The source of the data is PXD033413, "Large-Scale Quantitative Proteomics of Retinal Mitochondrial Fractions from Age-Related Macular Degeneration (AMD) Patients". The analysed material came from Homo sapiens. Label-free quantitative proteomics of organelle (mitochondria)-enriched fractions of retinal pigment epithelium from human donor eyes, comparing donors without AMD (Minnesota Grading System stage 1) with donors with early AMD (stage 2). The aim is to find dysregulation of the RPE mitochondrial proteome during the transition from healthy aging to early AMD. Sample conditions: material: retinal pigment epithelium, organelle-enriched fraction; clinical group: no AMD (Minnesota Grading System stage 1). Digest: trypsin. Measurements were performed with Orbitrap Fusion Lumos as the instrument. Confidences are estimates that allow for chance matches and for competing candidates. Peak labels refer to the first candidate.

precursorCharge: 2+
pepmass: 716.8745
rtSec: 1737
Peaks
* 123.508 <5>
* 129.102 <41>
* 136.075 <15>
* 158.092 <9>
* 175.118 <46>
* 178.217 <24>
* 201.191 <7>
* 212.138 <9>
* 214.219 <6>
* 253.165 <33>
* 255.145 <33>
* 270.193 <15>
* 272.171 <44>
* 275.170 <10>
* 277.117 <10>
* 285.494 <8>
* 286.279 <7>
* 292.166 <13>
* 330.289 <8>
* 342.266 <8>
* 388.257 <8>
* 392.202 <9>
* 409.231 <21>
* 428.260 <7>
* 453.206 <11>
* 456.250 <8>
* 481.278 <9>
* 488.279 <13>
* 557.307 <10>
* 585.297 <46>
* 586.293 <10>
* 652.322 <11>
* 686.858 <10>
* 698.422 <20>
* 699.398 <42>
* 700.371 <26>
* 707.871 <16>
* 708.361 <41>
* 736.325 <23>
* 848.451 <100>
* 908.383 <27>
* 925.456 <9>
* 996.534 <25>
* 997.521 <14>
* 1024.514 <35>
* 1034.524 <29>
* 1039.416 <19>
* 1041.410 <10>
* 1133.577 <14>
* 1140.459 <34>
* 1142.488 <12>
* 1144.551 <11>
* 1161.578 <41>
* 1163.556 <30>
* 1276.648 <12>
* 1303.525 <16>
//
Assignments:
| m/z | ion |
|---|---|
| 175.118 | y1 |
| 272.171 | y2 |
| 409.231 | y3 |
| 848.451 | y7 |
| 1034.524 | y9 |
| 1163.556 | y10 |
| 270.193 | b2 |
| 456.250 | b4 |
| 585.297 | b5 |
| 925.456 | b8 |
| 1024.514 | b9 |
| 1161.578 | b10 |
| 158.092 | y1-NH3 |
| 255.145 | y2-NH3 |
| 392.202 | y3-NH3 |
| 253.165 | b2-NH3 |
| 1144.551 | b10-NH3 |
| 428.260 | a4 |
| 557.307 | a5 |
| 1133.577 | a10 |
| 707.871 | prec-H2O^2 |
| 708.361 | prec-NH3^2 |
Proposed sequence: LREGEPGWVHPR
Confidence in the match: 99%
Elemental formula: C64H97N21O17; Intensity explained: 54%; Bonds covered: 8 of 11; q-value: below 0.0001; Protein: Galactosylgalactosylxylosylprotein 3-beta-glucuronosyltransferase 3 (B3GAT3, O94766); Observed mass: 1431.734 Da